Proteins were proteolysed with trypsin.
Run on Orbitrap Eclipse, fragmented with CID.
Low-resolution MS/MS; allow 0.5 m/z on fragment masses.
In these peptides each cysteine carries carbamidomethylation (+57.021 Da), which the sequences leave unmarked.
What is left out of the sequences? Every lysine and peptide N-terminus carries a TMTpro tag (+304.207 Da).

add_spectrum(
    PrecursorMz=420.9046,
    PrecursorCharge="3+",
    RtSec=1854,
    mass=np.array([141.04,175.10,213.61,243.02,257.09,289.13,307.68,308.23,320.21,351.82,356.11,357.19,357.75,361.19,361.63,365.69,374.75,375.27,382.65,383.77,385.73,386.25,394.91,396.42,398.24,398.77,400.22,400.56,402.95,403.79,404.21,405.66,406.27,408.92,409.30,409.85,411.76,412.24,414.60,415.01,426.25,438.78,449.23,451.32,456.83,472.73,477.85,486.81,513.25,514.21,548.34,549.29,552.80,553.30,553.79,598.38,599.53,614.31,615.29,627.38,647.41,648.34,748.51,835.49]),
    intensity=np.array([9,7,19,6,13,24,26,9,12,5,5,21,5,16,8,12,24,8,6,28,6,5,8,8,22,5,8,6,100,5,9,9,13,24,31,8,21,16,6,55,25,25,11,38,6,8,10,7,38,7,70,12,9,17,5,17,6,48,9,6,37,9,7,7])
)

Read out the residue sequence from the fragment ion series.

The uncharged mass of the precursor at m/z 420.9046 (3+) is 1259.692 Da.

y ions in order from the C-terminus, measured from water plus a proton (19.018):
y1 175.10: +156.08 = R
y? 289.13: +114.03 = perhaps N, or G + G
y? 426.25: +137.12 = H
y? 513.25: +87.00 = S
y? 614.31: +101.06 = T
From the last y ion to the whole peptide (MH+): 646.39 = a mass that would fit R + W, after taking off the terminal +304.21

b-ion ladder, read starting at the N-terminus, from a single proton (1.007):
b2 449.23: +448.22 = a mass that would fit G + S, after taking off the terminal +304.21
b3 548.34: +99.11 = V
b4 647.41: +99.07 = V
b5 748.51: +101.10 = T
b6 835.49: +86.98 = S

That gives [448.22 Da]VVTSH[114.03 Da]R; these steps do not settle the rest.

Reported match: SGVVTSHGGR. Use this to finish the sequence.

(+304.21)-SG accounts for the 448.22 gap (calc. 448.261).
GG accounts for the 114.03 gap (calc. 114.043).
Whole peptide: calculated 1259.691 Da, measured 1259.692.

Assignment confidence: firm
Ion assignments:
175.10: y1
289.13: y3
426.25: y4
213.61: y4++
513.25: y5
257.09: y5++
614.31: y6
307.68: y6++
357.19: y7++
449.23: b2
548.34: b3
647.41: b4
748.51: b5
374.75: b5++
835.49: b6
486.81: b7++
365.69: b5-H2O++
409.30: b6-H2O++
477.85: b7-H2O++
415.01: parent-H2O+++
514.21: y5 isotope
549.29: b3 isotope
615.29: y6 isotope
648.34: b4 isotope